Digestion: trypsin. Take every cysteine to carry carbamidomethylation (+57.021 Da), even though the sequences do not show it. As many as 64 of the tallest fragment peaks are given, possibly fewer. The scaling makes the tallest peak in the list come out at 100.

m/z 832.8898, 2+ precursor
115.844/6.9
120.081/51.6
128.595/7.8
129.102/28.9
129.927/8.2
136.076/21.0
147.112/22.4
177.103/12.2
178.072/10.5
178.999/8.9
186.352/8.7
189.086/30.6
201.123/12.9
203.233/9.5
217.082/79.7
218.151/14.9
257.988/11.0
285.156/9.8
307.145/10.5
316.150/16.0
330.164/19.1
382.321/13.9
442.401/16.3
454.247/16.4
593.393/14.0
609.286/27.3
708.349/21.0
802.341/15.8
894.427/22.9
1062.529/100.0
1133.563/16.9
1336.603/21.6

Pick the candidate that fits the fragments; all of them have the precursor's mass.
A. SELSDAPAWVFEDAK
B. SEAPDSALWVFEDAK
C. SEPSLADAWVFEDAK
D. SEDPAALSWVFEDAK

Answer: A

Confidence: fairly confident
Assignments: y9+ (1062.529) | b2+ (217.082) | immonium F (120.081) | a2+ (189.086) | y1-H2O+ (129.102) | y5+ (609.286) | y7+ (894.427) | y1+ (147.112) | y6+ (708.349) | b3+ (330.164) | y10+ (1133.563) | PAWV internal (454.247) | y3-NH3+ (316.150) | y2+ (218.151) | y2-NH3+ (201.123)